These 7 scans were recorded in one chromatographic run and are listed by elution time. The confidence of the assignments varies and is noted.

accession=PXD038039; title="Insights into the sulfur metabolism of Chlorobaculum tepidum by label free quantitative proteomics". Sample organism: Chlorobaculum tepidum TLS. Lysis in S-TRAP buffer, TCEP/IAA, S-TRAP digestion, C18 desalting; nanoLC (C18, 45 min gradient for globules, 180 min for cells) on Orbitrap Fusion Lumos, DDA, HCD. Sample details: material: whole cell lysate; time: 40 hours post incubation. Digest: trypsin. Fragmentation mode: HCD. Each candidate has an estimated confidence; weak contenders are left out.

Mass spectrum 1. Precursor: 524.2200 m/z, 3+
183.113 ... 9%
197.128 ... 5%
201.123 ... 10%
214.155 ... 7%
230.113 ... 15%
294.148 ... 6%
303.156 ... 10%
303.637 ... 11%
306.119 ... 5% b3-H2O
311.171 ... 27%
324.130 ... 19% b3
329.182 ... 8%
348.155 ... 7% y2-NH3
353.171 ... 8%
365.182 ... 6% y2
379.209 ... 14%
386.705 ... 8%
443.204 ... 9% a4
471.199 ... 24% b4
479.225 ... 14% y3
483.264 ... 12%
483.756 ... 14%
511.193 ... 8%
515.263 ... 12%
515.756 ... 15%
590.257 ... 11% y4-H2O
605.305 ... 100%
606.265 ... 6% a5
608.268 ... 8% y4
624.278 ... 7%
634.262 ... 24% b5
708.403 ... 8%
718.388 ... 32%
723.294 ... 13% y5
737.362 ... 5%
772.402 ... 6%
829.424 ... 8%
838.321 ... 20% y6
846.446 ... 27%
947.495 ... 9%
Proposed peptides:
1) ADHFYVDDENW[+31.9898]K, probability 90%

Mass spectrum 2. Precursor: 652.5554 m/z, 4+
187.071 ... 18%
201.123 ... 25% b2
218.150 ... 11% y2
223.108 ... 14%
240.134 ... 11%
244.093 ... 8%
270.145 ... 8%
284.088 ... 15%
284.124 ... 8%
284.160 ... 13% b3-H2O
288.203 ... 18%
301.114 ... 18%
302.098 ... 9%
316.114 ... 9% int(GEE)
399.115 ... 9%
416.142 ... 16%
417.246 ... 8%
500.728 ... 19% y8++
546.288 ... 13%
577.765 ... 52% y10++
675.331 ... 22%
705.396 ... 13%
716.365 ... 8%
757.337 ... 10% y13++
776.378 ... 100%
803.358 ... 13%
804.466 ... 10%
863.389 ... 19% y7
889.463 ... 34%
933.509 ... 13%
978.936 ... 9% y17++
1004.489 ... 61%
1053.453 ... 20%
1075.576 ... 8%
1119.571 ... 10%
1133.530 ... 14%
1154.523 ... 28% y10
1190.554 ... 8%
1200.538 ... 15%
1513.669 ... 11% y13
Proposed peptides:
1) LSTVSYGEEKPFDPGHNEEAW[+15.9949]AK, probability 35%

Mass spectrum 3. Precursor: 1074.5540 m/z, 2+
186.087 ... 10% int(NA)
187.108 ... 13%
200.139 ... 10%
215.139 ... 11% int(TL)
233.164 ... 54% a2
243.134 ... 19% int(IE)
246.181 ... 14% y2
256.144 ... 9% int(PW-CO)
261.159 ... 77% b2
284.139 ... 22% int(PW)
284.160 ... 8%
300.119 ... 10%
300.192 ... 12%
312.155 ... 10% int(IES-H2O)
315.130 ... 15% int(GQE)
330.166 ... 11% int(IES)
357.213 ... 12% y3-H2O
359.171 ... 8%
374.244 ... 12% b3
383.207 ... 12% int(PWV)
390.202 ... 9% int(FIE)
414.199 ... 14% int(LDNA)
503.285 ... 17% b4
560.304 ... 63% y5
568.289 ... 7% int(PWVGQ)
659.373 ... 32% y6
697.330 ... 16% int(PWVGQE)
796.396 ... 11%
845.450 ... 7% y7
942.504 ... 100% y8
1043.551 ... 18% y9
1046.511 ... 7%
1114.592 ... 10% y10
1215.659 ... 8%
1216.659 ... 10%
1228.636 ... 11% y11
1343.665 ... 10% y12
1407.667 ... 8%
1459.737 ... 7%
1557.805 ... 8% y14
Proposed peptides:
1) LFIESTLDNATPWVGQEVK isolated at M+1, probability 99%

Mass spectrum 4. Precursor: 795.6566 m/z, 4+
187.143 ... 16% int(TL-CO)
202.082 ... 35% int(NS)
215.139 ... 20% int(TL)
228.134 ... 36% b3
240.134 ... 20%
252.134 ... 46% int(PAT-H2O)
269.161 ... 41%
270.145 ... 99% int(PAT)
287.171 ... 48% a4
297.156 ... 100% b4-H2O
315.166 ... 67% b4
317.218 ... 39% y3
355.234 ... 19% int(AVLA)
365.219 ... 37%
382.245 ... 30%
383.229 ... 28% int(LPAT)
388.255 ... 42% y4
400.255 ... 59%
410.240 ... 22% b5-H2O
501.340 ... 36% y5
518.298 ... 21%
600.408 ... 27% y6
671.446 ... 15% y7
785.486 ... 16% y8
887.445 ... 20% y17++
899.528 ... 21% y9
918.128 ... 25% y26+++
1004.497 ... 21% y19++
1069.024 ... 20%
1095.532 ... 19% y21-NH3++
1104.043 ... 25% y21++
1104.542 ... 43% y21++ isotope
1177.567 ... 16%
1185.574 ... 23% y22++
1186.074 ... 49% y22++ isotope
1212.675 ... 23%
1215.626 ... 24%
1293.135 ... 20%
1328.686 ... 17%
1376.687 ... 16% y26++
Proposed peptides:
1) LGGSLPATLYAQYAHNTALNSDNNAVLAGLK + a sodium ion in place of a proton (+21.982 Da) (site open), probability 40%

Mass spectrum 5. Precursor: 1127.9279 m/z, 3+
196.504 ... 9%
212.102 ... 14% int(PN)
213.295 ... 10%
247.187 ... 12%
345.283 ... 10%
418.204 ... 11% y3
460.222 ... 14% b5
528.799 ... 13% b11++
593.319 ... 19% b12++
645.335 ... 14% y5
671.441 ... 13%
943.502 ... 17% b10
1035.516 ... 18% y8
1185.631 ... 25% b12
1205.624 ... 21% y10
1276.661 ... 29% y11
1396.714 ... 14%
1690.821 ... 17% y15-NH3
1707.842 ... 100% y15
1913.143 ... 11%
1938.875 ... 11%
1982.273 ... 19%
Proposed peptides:
1) GAALM[+15.9949]ALNKGLELYVIPNGYAGLYNLLNQDR isolated at M+1, probability 90%

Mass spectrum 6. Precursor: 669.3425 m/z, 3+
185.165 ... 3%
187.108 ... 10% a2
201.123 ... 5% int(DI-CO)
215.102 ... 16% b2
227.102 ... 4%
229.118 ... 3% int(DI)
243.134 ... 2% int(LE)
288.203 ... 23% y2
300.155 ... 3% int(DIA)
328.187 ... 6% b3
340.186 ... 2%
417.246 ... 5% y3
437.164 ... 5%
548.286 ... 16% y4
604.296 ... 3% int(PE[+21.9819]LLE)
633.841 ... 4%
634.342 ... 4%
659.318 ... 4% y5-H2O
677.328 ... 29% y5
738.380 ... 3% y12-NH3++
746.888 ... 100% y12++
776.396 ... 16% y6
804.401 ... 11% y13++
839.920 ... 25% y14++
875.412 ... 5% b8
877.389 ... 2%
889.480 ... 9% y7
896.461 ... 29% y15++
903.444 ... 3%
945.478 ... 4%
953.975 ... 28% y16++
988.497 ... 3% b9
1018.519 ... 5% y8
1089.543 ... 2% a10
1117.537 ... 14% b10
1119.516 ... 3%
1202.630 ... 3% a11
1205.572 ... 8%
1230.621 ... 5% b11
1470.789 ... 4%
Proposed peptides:
1) VDIADPELLELVEMELR with a sodium ion in place of a proton (+21.982 Da) (unlocalised), probability 90%

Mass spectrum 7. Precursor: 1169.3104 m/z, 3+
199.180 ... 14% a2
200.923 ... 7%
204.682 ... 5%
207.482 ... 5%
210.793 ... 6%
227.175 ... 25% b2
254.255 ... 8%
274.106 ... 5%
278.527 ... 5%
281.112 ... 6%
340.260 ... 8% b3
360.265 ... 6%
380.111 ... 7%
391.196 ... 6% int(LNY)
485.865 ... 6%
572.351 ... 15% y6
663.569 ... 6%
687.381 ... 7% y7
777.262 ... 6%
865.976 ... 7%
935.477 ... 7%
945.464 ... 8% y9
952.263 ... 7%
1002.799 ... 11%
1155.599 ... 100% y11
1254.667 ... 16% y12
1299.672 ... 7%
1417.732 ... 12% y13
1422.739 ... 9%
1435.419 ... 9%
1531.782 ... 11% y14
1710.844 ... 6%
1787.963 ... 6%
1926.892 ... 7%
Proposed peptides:
1) LILLNVIEPRPIAADMTLNYVPLEEDLAAAAR isolated at M+1, probability 85%